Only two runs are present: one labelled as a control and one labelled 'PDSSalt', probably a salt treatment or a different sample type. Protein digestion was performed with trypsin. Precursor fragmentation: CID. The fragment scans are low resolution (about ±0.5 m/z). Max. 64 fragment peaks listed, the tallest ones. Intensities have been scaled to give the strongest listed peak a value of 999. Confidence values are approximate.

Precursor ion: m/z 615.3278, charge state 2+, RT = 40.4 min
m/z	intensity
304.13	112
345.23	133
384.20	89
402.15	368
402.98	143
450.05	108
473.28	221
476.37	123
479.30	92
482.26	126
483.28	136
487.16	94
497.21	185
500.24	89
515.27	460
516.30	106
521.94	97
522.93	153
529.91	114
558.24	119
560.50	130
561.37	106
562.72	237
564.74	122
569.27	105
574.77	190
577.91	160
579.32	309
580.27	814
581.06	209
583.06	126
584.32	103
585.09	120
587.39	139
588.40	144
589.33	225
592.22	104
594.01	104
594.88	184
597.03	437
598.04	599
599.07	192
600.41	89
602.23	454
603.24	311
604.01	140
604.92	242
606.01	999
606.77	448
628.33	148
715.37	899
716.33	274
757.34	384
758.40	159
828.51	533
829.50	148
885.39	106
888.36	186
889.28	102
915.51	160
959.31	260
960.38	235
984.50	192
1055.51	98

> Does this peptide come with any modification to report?
No, none to report.

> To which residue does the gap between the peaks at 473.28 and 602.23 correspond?
The difference is 128.95, which corresponds to glutamate (E), residue mass 129.04.

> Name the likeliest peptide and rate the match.
ADQSLIEAGVAR (99%)

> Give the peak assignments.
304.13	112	?
345.23	133	y3
384.20	89	y4-H2O or b4-H2O
402.15	368	b4 or y4
402.98	143	?
450.05	108	?
473.28	221	y5
476.37	123	?
479.30	92	?
482.26	126	?
483.28	136	?
487.16	94	a5
497.21	185	b5-H2O
500.24	89	?
515.27	460	b5
516.30	106	b5 13C
521.94	97	?
522.93	153	?
529.91	114	?
558.24	119	?
560.50	130	?
561.37	106	?
562.72	237	?
564.74	122	?
569.27	105	?
574.77	190	?
577.91	160	?
579.32	309	?
580.27	814	y11++
581.06	209	?
583.06	126	?
584.32	103	y6-H2O
585.09	120	?
587.39	139	?
588.40	144	?
589.33	225	?
592.22	104	?
594.01	104	?
594.88	184	?
597.03	437	?
598.04	599	?
599.07	192	?
600.41	89	?
602.23	454	y6
603.24	311	?
604.01	140	?
604.92	242	?
606.01	999	precursor-H2O++
606.77	448	?
628.33	148	b6
715.37	899	y7
716.33	274	y7 13C
757.34	384	b7
758.40	159	b7 13C
828.51	533	y8
829.50	148	y8 13C
885.39	106	b9
888.36	186	?
889.28	102	?
915.51	160	y9
959.31	260	?
960.38	235	?
984.50	192	b10
1055.51	98	b11